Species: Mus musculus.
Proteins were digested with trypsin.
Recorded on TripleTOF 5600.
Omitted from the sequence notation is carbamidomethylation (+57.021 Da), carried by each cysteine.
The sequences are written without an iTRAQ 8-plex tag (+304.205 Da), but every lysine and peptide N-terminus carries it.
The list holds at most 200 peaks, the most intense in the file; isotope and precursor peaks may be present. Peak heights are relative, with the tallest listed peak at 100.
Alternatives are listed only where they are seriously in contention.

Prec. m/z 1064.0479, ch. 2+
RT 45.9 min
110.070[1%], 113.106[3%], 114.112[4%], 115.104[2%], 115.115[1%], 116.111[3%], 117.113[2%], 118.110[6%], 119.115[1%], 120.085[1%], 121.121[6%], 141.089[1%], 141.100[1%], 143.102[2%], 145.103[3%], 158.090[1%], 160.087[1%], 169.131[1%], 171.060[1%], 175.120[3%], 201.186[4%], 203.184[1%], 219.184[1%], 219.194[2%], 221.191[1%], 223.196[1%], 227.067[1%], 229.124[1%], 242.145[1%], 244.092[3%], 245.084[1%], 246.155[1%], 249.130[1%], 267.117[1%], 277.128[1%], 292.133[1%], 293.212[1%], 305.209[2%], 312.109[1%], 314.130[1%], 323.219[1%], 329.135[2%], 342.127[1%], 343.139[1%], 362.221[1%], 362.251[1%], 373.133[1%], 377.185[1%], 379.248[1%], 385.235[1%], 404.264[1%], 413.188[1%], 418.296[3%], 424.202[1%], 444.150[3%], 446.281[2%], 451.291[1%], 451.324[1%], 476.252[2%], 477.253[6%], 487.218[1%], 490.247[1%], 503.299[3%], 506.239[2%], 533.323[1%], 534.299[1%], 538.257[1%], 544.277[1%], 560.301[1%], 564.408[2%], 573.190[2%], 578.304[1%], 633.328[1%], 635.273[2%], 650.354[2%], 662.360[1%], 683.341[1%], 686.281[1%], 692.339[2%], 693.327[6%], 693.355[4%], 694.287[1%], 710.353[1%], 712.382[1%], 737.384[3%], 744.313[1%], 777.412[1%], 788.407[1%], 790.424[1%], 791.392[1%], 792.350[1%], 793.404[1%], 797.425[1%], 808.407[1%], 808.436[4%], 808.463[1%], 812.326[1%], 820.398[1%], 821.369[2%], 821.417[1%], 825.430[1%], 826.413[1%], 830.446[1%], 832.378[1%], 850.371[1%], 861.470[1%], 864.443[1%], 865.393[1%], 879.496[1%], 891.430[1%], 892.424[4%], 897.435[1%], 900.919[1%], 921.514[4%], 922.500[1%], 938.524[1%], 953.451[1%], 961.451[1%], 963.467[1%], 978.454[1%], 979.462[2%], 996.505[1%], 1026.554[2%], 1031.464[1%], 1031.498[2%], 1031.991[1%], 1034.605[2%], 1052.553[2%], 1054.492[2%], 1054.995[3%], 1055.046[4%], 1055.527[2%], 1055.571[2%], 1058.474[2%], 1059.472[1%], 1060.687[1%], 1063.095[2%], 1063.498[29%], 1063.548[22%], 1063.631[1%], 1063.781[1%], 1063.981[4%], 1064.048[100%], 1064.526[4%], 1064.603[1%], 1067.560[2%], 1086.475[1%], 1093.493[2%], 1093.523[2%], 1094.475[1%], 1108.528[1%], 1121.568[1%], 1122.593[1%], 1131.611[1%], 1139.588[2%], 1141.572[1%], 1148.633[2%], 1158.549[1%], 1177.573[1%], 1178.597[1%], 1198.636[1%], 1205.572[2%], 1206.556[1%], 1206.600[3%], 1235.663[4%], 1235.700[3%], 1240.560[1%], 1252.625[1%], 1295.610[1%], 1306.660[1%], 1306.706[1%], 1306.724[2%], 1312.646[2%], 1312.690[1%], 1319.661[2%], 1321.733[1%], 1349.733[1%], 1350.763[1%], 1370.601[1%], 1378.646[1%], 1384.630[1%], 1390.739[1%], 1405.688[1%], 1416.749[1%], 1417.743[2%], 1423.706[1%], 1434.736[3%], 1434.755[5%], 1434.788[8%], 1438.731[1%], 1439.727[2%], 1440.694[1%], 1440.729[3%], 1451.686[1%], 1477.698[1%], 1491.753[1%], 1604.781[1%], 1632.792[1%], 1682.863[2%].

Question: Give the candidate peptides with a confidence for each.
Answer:
1. GDTDQASNILASFGLSAR, probability 99%

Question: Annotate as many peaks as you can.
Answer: y1 +R (175.12), y2 +A (246.16), y5 +GLS (503.30), y6 +F (650.35), y7 +S (737.38), y8 +A (808.44), y9 +L (921.51), y10 +I (1034.61), y11 +N (1148.63), y12 +S (1235.66), y13 +A (1306.71), y14 +Q (1434.76), b2 +GD (477.25), b3 +T (578.30), b4 +D (693.33), b6 +QA (892.42), b7 +S (979.46), b8 +N (1093.49), b9 +I (1206.60), b10 +L (1319.66), b11 +A (1390.74), y1-NH3 (158.09), y2-NH3 (229.12), y6-NH3 (633.33), y8-H2O (790.42), y8-NH3 (791.39), y11-NH3 (1131.61), y14-H2O (1416.75), y14-NH3 (1417.74), y16-H2O (1632.79), b3-H2O (560.30), b7-H2O (961.45), precursor-H2O++ (1055.05), precursor-NH3++ (1055.53), precursor++ (1064.05), tag ion (305.21), reporter ion (113.11), reporter ion (114.11), reporter ion (115.10), reporter ion (115.12), reporter ion (116.11), reporter ion (117.11), reporter ion (118.11), reporter ion (119.12), reporter ion (121.12)

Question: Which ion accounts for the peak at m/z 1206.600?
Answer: Peak at m/z 1206.600, assigned b9: the first 9 residues (GDTDQASNI), charge 1+.

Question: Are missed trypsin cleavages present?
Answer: Zero.

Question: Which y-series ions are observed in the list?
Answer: y1, y2, y5, y6, y7, y8, y9, y10, y11, y12, y13 and y14.